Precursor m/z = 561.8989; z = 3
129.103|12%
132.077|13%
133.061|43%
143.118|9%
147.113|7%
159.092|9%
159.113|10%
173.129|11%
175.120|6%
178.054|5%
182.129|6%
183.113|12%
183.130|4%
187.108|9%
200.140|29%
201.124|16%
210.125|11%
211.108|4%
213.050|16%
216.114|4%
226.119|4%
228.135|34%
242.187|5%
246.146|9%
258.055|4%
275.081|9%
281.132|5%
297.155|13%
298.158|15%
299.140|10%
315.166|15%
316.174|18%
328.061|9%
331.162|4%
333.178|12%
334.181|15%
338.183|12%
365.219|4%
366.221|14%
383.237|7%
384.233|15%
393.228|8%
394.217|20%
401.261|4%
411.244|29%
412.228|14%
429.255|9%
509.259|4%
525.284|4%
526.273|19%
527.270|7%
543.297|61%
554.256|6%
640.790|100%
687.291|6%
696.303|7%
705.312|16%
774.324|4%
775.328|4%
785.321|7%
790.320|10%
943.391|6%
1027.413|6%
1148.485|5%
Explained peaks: 175.120 y1 | 338.183 y2 | 554.256 y4 | 1027.413 y8 | 640.790 y10^2 | 705.312 y11^2 | 785.321 y12^2 | 275.081 b2 | 696.303 y11-H2O^2 | 258.055 b2-NH3
Best hit: NC[Carbamidomethyl]EPRPC[Carbamidomethyl]SESEYR
Assignment confidence: 99%
Precursor error: -1.7 ppm; Share of listed intensity explained: 21%; Bond coverage: 7 of 12; Protein: Low-density lipoprotein receptor-related protein 2 (lrp2b, A0A8M9Q8X3); Residues: 3746-3758; Neutral mass: 1682.675 Da; Residues the ladder does not order: P4-R5, P6-E9, S10-E11

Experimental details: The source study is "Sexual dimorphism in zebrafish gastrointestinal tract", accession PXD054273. Source species: Danio rerio. Label-free proteomics of the zebrafish gastrointestinal tract to identify proteins underlying sexual dimorphism in digestion, absorption and drug metabolism. Conditions of this sample: material: gastrointestinal tract. The protein sample was treated with trypsin for digestion. MS instrument: Q Exactive HF | fragmentation: HCD.